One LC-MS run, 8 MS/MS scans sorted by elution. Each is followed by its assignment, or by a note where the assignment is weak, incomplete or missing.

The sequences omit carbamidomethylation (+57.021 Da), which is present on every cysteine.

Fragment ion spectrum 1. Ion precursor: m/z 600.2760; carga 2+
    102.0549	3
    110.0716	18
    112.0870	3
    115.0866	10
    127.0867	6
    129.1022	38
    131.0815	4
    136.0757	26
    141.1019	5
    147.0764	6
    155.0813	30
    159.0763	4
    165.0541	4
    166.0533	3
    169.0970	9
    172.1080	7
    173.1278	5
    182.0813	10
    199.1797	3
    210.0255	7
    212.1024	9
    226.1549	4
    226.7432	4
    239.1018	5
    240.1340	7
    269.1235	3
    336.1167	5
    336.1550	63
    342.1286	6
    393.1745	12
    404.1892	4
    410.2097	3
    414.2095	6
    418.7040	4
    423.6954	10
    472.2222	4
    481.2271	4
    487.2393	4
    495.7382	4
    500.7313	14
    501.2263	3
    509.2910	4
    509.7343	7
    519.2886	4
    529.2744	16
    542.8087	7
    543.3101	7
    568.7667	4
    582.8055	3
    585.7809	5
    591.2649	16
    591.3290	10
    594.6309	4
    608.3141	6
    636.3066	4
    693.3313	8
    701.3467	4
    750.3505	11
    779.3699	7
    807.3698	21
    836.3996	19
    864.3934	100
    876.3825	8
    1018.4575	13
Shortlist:
* SSR(+28.03)GGYGGGGPGY [0.80]
* something else [0.20]
Fragment annotation:
    102.0549	3 <?>
    110.0716	18 <?>
    112.0870	3 <?>
    115.0866	10 <?>
    127.0867	6 <internal GP-CO>
    129.1022	38 <?>
    131.0815	4 <?>
    136.0757	26 <imm. Y>
    141.1019	5 <?>
    147.0764	6 <a2>
    155.0813	30 <internal GP>
    159.0763	4 <?>
    165.0541	4 <?>
    166.0533	3 <?>
    169.0970	9 <?>
    172.1080	7 <?>
    173.1278	5 <?>
    182.0813	10 <y1>
    199.1797	3 <?>
    210.0255	7 <?>
    212.1024	9 <internal GGP>
    226.1549	4 <?>
    226.7432	4 <?>
    239.1018	5 <y2>
    240.1340	7 <?>
    269.1235	3 <internal GGGP>
    336.1167	5 <?>
    336.1550	63 <y3>
    342.1286	6 <?>
    393.1745	12 <y4>
    404.1892	4 <b9 2+>
    410.2097	3 <?>
    414.2095	6 <?>
    418.7040	4 <?>
    423.6954	10 <b10-H2O 2+>
    472.2222	4 <b11-H2O 2+>
    481.2271	4 <b11 2+>
    487.2393	4 <?>
    495.7382	4 <?>
    500.7313	14 <b12-H2O 2+>
    501.2263	3 <b12-NH3 2+>
    509.2910	4 <?>
    509.7343	7 <b12 2+>
    519.2886	4 <?>
    529.2744	16 <?>
    542.8087	7 <?>
    543.3101	7 <?>
    568.7667	4 <?>
    582.8055	3 <?>
    585.7809	5 <?>
    591.2649	16 <precursor-H2O 2+>
    591.3290	10 <?>
    594.6309	4 <?>
    608.3141	6 <a6>
    636.3066	4 <b6>
    693.3313	8 <b7>
    701.3467	4 <?>
    750.3505	11 <b8>
    779.3699	7 <?>
    807.3698	21 <b9>
    836.3996	19 <a10>
    864.3934	100 <b10>
    876.3825	8 <?>
    1018.4575	13 <b12>

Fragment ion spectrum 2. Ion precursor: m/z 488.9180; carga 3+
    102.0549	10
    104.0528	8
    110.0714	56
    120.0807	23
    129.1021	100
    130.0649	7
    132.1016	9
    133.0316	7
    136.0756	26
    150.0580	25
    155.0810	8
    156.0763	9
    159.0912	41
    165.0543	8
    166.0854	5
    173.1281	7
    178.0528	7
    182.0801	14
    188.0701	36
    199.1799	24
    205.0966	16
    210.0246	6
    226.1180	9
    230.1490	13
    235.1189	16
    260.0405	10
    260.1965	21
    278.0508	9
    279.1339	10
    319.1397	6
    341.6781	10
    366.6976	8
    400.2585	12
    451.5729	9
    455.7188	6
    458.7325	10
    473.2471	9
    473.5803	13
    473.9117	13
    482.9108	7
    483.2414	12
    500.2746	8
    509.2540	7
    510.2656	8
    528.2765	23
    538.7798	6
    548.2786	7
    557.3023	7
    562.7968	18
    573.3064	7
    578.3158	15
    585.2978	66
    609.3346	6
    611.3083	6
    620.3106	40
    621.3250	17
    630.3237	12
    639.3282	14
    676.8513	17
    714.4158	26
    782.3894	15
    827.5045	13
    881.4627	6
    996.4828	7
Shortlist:
* RLEEGPPHTKNW selected as M+1 [0.99]
Backbone bonds with an ion: 7 of 11
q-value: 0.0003
Fragment annotation:
    102.0549	10 <imm. E>
    104.0528	8 <?>
    110.0714	56 <imm. H>
    120.0807	23 <?>
    129.1021	100 <?>
    130.0649	7 <?>
    132.1016	9 <?>
    133.0316	7 <?>
    136.0756	26 <?>
    150.0580	25 <?>
    155.0810	8 <?>
    156.0763	9 <?>
    159.0912	41 <imm. W>
    165.0543	8 <?>
    166.0854	5 <?>
    173.1281	7 <?>
    178.0528	7 <?>
    182.0801	14 <?>
    188.0701	36 <?>
    199.1799	24 <?>
    205.0966	16 <y1>
    210.0246	6 <?>
    226.1180	9 <?>
    230.1490	13 <?>
    235.1189	16 <?>
    260.0405	10 <?>
    260.1965	21 <?>
    278.0508	9 <?>
    279.1339	10 <?>
    319.1397	6 <y2>
    341.6781	10 <b6 2+>
    366.6976	8 <?>
    400.2585	12 <?>
    451.5729	9 <?>
    455.7188	6 <?>
    458.7325	10 <b8 2+>
    473.2471	9 <?>
    473.5803	13 <?>
    473.9117	13 <?>
    482.9108	7 <precursor-NH3 3+>
    483.2414	12 <precursor-NH3 3+ iso1>
    500.2746	8 <?>
    509.2540	7 <b9 2+>
    510.2656	8 <b4-H2O>
    528.2765	23 <b4>
    538.7798	6 <?>
    548.2786	7 <y4>
    557.3023	7 <a5>
    562.7968	18 <?>
    573.3064	7 <b10 2+>
    578.3158	15 <?>
    585.2978	66 <b5>
    609.3346	6 <?>
    611.3083	6 <?>
    620.3106	40 <?>
    621.3250	17 <b11-H2O 2+>
    630.3237	12 <b11 2+>
    639.3282	14 <?>
    676.8513	17 <?>
    714.4158	26 <?>
    782.3894	15 <y6>
    827.5045	13 <?>
    881.4627	6 <?>
    996.4828	7 <?>

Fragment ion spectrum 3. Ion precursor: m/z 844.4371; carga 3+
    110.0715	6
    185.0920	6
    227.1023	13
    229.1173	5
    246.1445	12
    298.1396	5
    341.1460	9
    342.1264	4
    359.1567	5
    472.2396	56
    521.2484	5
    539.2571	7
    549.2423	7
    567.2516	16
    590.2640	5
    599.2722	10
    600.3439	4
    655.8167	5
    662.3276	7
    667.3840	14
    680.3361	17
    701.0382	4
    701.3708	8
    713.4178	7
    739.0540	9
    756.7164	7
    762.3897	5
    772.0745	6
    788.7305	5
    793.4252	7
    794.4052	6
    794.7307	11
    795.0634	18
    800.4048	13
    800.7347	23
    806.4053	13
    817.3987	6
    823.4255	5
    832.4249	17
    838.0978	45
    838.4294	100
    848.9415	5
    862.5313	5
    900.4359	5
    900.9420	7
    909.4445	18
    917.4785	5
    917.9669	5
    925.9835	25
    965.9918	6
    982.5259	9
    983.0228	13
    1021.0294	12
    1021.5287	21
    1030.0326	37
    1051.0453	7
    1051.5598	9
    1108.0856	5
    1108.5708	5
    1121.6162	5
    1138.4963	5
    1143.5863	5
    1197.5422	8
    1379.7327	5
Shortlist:
* ESVNHIHQHDIVHRDLKPENL selected as M+1 [0.99]
Backbone bonds with an ion: 14 of 20
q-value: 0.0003
Source protein: Calcium/calmodulin-dependent protein kinase type II subunit gamma (CAMK2G, Q13555)
Protein's organism: Homo sapiens
Fragment annotation:
    110.0715	6 <imm. H>
    185.0920	6 <?>
    227.1023	13 <internal PE>
    229.1173	5 <y2-NH3>
    246.1445	12 <y2>
    298.1396	5 <b3-H2O>
    341.1460	9 <internal PEN>
    342.1264	4 <?>
    359.1567	5 <?>
    472.2396	56 <y4>
    521.2484	5 <?>
    539.2571	7 <a5>
    549.2423	7 <b5-H2O>
    567.2516	16 <b5>
    590.2640	5 <b10-H2O 2+>
    599.2722	10 <b10 2+>
    600.3439	4 <?>
    655.8167	5 <b11 2+>
    662.3276	7 <b6-H2O>
    667.3840	14 <y11 2+>
    680.3361	17 <b6>
    701.0382	4 <?>
    701.3708	8 <?>
    713.4178	7 <y6>
    739.0540	9 <y18 3+>
    756.7164	7 <?>
    762.3897	5 <?>
    772.0745	6 <y19 3+>
    788.7305	5 <?>
    793.4252	7 <y13 2+>
    794.4052	6 <?>
    794.7307	11 <?>
    795.0634	18 <?>
    800.4048	13 <?>
    800.7347	23 <?>
    806.4053	13 <?>
    817.3987	6 <b7>
    823.4255	5 <?>
    832.4249	17 <?>
    838.0978	45 <precursor-H2O 3+>
    838.4294	100 <precursor-NH3 3+>
    848.9415	5 <y14-NH3 2+>
    862.5313	5 <?>
    900.4359	5 <b15-H2O 2+>
    900.9420	7 <b15-H2O 2+ iso1>
    909.4445	18 <b15 2+>
    917.4785	5 <y15-NH3 2+>
    917.9669	5 <?>
    925.9835	25 <y15 2+>
    965.9918	6 <b16 2+>
    982.5259	9 <y16 2+>
    983.0228	13 <y16 2+ iso1>
    1021.0294	12 <b17-H2O 2+>
    1021.5287	21 <b17-NH3 2+>
    1030.0326	37 <b17 2+>
    1051.0453	7 <y17 2+>
    1051.5598	9 <?>
    1108.0856	5 <y18 2+>
    1108.5708	5 <?>
    1121.6162	5 <y9>
    1138.4963	5 <?>
    1143.5863	5 <?>
    1197.5422	8 <b10>
    1379.7327	5 <?>

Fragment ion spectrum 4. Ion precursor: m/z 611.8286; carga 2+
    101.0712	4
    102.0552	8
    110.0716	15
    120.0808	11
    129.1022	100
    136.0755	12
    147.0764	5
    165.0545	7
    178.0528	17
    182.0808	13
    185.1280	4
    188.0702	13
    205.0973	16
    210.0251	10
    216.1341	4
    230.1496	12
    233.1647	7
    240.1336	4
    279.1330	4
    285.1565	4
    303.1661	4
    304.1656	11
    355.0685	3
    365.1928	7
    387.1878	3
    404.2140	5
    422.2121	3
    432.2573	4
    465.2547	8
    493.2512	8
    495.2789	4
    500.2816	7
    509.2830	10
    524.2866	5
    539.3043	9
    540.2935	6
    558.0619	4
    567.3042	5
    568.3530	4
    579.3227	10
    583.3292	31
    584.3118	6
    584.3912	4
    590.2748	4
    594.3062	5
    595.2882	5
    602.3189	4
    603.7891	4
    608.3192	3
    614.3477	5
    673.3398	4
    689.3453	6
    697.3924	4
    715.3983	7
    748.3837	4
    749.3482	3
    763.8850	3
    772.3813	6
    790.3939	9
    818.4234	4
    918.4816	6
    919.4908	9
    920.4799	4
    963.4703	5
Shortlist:
* SSKTADVTKVW selected as M+1 [0.99]
Backbone bonds with an ion: 7 of 10
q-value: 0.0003
Source protein: RCC1-like G exchanging factor-like protein (RCC1L, Q96I51)
Protein's organism: Homo sapiens
Fragment annotation:
    101.0712	4 <?>
    102.0552	8 <?>
    110.0716	15 <?>
    120.0808	11 <?>
    129.1022	100 <?>
    136.0755	12 <?>
    147.0764	5 <a2>
    165.0545	7 <?>
    178.0528	17 <?>
    182.0808	13 <?>
    185.1280	4 <?>
    188.0702	13 <?>
    205.0973	16 <y1>
    210.0251	10 <?>
    216.1341	4 <?>
    230.1496	12 <?>
    233.1647	7 <?>
    240.1336	4 <?>
    279.1330	4 <?>
    285.1565	4 <b3-H2O>
    303.1661	4 <b3>
    304.1656	11 <y2>
    355.0685	3 <?>
    365.1928	7 <?>
    387.1878	3 <b4-NH3>
    404.2140	5 <b4>
    422.2121	3 <?>
    432.2573	4 <y3>
    465.2547	8 <?>
    493.2512	8 <?>
    495.2789	4 <?>
    500.2816	7 <b10-H2O 2+>
    509.2830	10 <b10 2+>
    524.2866	5 <?>
    539.3043	9 <?>
    540.2935	6 <?>
    558.0619	4 <?>
    567.3042	5 <?>
    568.3530	4 <?>
    579.3227	10 <?>
    583.3292	31 <?>
    584.3118	6 <?>
    584.3912	4 <?>
    590.2748	4 <b6>
    594.3062	5 <?>
    595.2882	5 <?>
    602.3189	4 <precursor-H2O 2+>
    603.7891	4 <?>
    608.3192	3 <?>
    614.3477	5 <?>
    673.3398	4 <?>
    689.3453	6 <b7>
    697.3924	4 <?>
    715.3983	7 <?>
    748.3837	4 <?>
    749.3482	3 <?>
    763.8850	3 <?>
    772.3813	6 <b8-H2O>
    790.3939	9 <b8>
    818.4234	4 <?>
    918.4816	6 <b9>
    919.4908	9 <y8>
    920.4799	4 <?>
    963.4703	5 <?>

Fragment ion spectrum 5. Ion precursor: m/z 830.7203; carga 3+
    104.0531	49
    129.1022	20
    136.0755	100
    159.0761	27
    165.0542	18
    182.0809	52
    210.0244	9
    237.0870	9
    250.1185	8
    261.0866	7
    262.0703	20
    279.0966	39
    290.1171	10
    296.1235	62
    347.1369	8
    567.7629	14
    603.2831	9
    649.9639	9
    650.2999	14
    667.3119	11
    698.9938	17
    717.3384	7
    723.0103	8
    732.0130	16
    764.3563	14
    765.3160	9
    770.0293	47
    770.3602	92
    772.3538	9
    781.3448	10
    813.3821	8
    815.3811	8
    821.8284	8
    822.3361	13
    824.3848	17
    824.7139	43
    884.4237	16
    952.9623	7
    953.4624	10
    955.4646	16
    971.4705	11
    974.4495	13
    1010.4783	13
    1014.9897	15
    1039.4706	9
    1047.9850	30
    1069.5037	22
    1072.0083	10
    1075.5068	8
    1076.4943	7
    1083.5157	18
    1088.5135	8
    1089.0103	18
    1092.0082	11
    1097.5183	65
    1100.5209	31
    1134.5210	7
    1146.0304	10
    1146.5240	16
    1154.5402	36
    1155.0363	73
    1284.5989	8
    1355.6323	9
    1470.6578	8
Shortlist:
* TGMGNSTNKKDAQSNAARDFVNY selected as M+1 [0.99]
Backbone bonds with an ion: 17 of 22
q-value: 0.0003
Source protein: ATP-dependent RNA helicase A (DHX9, Q08211)
Protein's organism: Homo sapiens
Fragment annotation:
    104.0531	49 <imm. M>
    129.1022	20 <?>
    136.0755	100 <imm. Y>
    159.0761	27 <b2>
    165.0542	18 <?>
    182.0809	52 <y1>
    210.0244	9 <?>
    237.0870	9 <?>
    250.1185	8 <?>
    261.0866	7 <?>
    262.0703	20 <?>
    279.0966	39 <y2-NH3>
    290.1171	10 <b3>
    296.1235	62 <y2>
    347.1369	8 <b4>
    567.7629	14 <b11 2+>
    603.2831	9 <b12 2+>
    649.9639	9 <?>
    650.2999	14 <?>
    667.3119	11 <b13 2+>
    698.9938	17 <?>
    717.3384	7 <?>
    723.0103	8 <?>
    732.0130	16 <?>
    764.3563	14 <?>
    765.3160	9 <?>
    770.0293	47 <?>
    770.3602	92 <?>
    772.3538	9 <?>
    781.3448	10 <?>
    813.3821	8 <y6>
    815.3811	8 <?>
    821.8284	8 <?>
    822.3361	13 <?>
    824.3848	17 <precursor-H2O 3+>
    824.7139	43 <precursor-NH3 3+>
    884.4237	16 <y7>
    952.9623	7 <?>
    953.4624	10 <?>
    955.4646	16 <y8>
    971.4705	11 <y17 2+>
    974.4495	13 <b19 2+>
    1010.4783	13 <?>
    1014.9897	15 <y18 2+>
    1039.4706	9 <b20-NH3 2+>
    1047.9850	30 <b20 2+>
    1069.5037	22 <y9>
    1072.0083	10 <y19 2+>
    1075.5068	8 <?>
    1076.4943	7 <?>
    1083.5157	18 <?>
    1088.5135	8 <b21-H2O 2+>
    1089.0103	18 <b21-NH3 2+>
    1092.0082	11 <y20-NH3 2+>
    1097.5183	65 <b21 2+>
    1100.5209	31 <y20 2+>
    1134.5210	7 <b11>
    1146.0304	10 <b22-NH3 2+>
    1146.5240	16 <b22-NH3 2+ iso1>
    1154.5402	36 <b22 2+>
    1155.0363	73 <b22 2+ iso1>
    1284.5989	8 <y11>
    1355.6323	9 <y12>
    1470.6578	8 <y13>

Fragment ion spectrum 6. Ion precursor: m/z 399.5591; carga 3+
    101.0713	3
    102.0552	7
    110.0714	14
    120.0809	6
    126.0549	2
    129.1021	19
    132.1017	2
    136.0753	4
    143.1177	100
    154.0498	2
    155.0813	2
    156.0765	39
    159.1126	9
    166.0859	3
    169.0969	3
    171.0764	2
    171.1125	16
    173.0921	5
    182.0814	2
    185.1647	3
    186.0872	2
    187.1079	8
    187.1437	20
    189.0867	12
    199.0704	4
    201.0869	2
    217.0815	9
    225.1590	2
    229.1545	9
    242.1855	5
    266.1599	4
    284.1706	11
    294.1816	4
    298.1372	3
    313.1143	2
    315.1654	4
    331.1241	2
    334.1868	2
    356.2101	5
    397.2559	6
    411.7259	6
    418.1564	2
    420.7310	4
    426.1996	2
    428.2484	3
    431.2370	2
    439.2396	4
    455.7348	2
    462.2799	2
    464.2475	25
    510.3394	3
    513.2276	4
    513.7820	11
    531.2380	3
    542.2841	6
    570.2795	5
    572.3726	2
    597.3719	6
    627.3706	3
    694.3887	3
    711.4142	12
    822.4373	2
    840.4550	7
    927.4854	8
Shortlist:
* GIVSENSLIKH [0.99]
Backbone bonds with an ion: 9 of 10
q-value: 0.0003
Source protein: V-type proton ATPase catalytic subunit A (ATP6V1A, P38606)
Protein's organism: Homo sapiens
Cleavage: one end was not made by the enzyme
Fragment annotation:
    101.0713	3 <?>
    102.0552	7 <imm. E>
    110.0714	14 <imm. H>
    120.0809	6 <?>
    126.0549	2 <?>
    129.1021	19 <?>
    132.1017	2 <?>
    136.0753	4 <?>
    143.1177	100 <a2>
    154.0498	2 <?>
    155.0813	2 <?>
    156.0765	39 <y1>
    159.1126	9 <internal VS-CO>
    166.0859	3 <?>
    169.0969	3 <internal VS-H2O>
    171.0764	2 <?>
    171.1125	16 <b2>
    173.0921	5 <?>
    182.0814	2 <?>
    185.1647	3 <?>
    186.0872	2 <?>
    187.1079	8 <internal VS>
    187.1437	20 <?>
    189.0867	12 <internal SE-CO>
    199.0704	4 <internal SE-H2O>
    201.0869	2 <?>
    217.0815	9 <internal SE>
    225.1590	2 <?>
    229.1545	9 <?>
    242.1855	5 <a3>
    266.1599	4 <y2-H2O>
    284.1706	11 <y2>
    294.1816	4 <?>
    298.1372	3 <?>
    313.1143	2 <internal SEN-H2O>
    315.1654	4 <internal NSL>
    331.1241	2 <internal SEN>
    334.1868	2 <?>
    356.2101	5 <y6 2+>
    397.2559	6 <y3>
    411.7259	6 <y7-H2O 2+>
    418.1564	2 <internal SENS>
    420.7310	4 <y7 2+>
    426.1996	2 <?>
    428.2484	3 <internal NSLI>
    431.2370	2 <?>
    439.2396	4 <?>
    455.7348	2 <y8-NH3 2+>
    462.2799	2 <?>
    464.2475	25 <y8 2+>
    510.3394	3 <y4>
    513.2276	4 <?>
    513.7820	11 <y9 2+>
    531.2380	3 <?>
    542.2841	6 <?>
    570.2795	5 <?>
    572.3726	2 <?>
    597.3719	6 <y5>
    627.3706	3 <?>
    694.3887	3 <y6-NH3>
    711.4142	12 <y6>
    822.4373	2 <?>
    840.4550	7 <y7>
    927.4854	8 <y8>

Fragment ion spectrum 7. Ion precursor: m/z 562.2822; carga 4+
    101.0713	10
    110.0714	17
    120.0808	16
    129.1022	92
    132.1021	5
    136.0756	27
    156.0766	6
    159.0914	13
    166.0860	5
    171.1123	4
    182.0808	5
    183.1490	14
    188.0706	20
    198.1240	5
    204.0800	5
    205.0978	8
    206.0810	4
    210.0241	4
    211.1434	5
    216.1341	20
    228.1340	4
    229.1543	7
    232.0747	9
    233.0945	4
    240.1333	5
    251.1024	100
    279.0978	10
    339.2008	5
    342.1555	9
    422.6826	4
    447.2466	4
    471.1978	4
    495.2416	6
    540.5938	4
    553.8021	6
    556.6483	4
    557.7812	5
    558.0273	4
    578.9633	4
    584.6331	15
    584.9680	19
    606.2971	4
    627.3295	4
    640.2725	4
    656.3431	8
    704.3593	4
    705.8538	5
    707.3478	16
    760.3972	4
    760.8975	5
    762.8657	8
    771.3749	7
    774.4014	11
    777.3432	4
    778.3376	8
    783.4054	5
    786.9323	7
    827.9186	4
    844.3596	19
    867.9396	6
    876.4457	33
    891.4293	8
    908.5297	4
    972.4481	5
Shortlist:
* DYSKPIQGQQKKPFEEHW selected as M+1 [0.99]
Backbone bonds with an ion: 11 of 17
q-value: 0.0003
Source protein: Succinate dehydrogenase [ubiquinone] flavoprotein subunit, mitochondrial (SDHA, P31040)
Protein's organism: Homo sapiens
Fragment annotation:
    101.0713	10 <imm. Q>
    110.0714	17 <imm. H>
    120.0808	16 <imm. F>
    129.1022	92 <?>
    132.1021	5 <?>
    136.0756	27 <imm. Y>
    156.0766	6 <?>
    159.0914	13 <imm. W>
    166.0860	5 <?>
    171.1123	4 <?>
    182.0808	5 <?>
    183.1490	14 <internal PI-CO>
    188.0706	20 <?>
    198.1240	5 <internal SK-H2O>
    204.0800	5 <?>
    205.0978	8 <y1>
    206.0810	4 <?>
    210.0241	4 <?>
    211.1434	5 <internal PI>
    216.1341	20 <internal SK>
    228.1340	4 <?>
    229.1543	7 <?>
    232.0747	9 <?>
    233.0945	4 <?>
    240.1333	5 <?>
    251.1024	100 <a2>
    279.0978	10 <b2>
    339.2008	5 <internal PIQ>
    342.1555	9 <y2>
    422.6826	4 <y6 2+>
    447.2466	4 <?>
    471.1978	4 <y3>
    495.2416	6 <?>
    540.5938	4 <?>
    553.8021	6 <?>
    556.6483	4 <?>
    557.7812	5 <?>
    558.0273	4 <?>
    578.9633	4 <?>
    584.6331	15 <y14 3+>
    584.9680	19 <y14 3+ iso1>
    606.2971	4 <y9-NH3 2+>
    627.3295	4 <y15 3+>
    640.2725	4 <internal PFEEH>
    656.3431	8 <y16 3+>
    704.3593	4 <b6>
    705.8538	5 <?>
    707.3478	16 <y11 2+>
    760.3972	4 <?>
    760.8975	5 <?>
    762.8657	8 <y12-NH3 2+>
    771.3749	7 <y12 2+>
    774.4014	11 <?>
    777.3432	4 <?>
    778.3376	8 <?>
    783.4054	5 <?>
    786.9323	7 <?>
    827.9186	4 <y13 2+>
    844.3596	19 <y6>
    867.9396	6 <y14-NH3 2+>
    876.4457	33 <y14 2+>
    891.4293	8 <?>
    908.5297	4 <?>
    972.4481	5 <y7>

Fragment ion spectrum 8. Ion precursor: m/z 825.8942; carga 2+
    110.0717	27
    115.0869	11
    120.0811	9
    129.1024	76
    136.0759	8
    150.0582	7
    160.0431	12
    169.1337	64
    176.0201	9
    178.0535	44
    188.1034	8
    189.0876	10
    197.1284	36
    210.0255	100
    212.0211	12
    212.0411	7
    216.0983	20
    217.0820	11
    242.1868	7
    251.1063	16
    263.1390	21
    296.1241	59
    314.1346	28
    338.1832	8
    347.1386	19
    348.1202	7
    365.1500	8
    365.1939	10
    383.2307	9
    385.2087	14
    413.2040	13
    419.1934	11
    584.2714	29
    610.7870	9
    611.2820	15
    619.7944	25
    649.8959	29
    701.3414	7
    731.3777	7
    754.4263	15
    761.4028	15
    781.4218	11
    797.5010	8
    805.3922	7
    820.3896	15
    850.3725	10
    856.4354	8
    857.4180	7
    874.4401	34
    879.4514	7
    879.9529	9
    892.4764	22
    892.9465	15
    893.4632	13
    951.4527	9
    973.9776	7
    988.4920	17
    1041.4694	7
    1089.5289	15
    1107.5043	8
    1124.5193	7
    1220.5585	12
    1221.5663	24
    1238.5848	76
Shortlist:
* DTPVPGYKNNTVNTM [0.90]
Backbone bonds with an ion: 6 of 14
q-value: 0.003
Source protein: Glycogen phosphorylase, brain form (PYGB, P11216)
Protein's organism: Homo sapiens
Cleavage: one end was not made by the enzyme
Fragment annotation:
    110.0717	27 <?>
    115.0869	11 <?>
    120.0811	9 <?>
    129.1024	76 <?>
    136.0759	8 <imm. Y>
    150.0582	7 <y1>
    160.0431	12 <?>
    169.1337	64 <?>
    176.0201	9 <?>
    178.0535	44 <?>
    188.1034	8 <?>
    189.0876	10 <a2>
    197.1284	36 <?>
    210.0255	100 <?>
    212.0211	12 <?>
    212.0411	7 <?>
    216.0983	20 <?>
    217.0820	11 <b2>
    242.1868	7 <?>
    251.1063	16 <y2>
    263.1390	21 <?>
    296.1241	59 <b3-H2O>
    314.1346	28 <b3>
    338.1832	8 <?>
    347.1386	19 <y3-H2O>
    348.1202	7 <y3-NH3>
    365.1500	8 <y3>
    365.1939	10 <?>
    383.2307	9 <?>
    385.2087	14 <a4>
    413.2040	13 <b4>
    419.1934	11 <?>
    584.2714	29 <?>
    610.7870	9 <y11-H2O 2+>
    611.2820	15 <y11-NH3 2+>
    619.7944	25 <y11 2+>
    649.8959	29 <?>
    701.3414	7 <?>
    731.3777	7 <?>
    754.4263	15 <?>
    761.4028	15 <?>
    781.4218	11 <?>
    797.5010	8 <?>
    805.3922	7 <?>
    820.3896	15 <?>
    850.3725	10 <?>
    856.4354	8 <?>
    857.4180	7 <?>
    874.4401	34 <?>
    879.4514	7 <?>
    879.9529	9 <?>
    892.4764	22 <?>
    892.9465	15 <?>
    893.4632	13 <?>
    951.4527	9 <?>
    973.9776	7 <?>
    988.4920	17 <?>
    1041.4694	7 <?>
    1089.5289	15 <?>
    1107.5043	8 <?>
    1124.5193	7 <?>
    1220.5585	12 <?>
    1221.5663	24 <y11-NH3>
    1238.5848	76 <y11>

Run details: The biological source of the sample is Homo sapiens. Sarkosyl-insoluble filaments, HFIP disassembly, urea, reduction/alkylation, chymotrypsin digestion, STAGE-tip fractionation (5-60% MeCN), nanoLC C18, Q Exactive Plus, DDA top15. Protease for the digest: chymotrypsin. Fragmentation by HCD; spectra measured on Q Exactive Plus.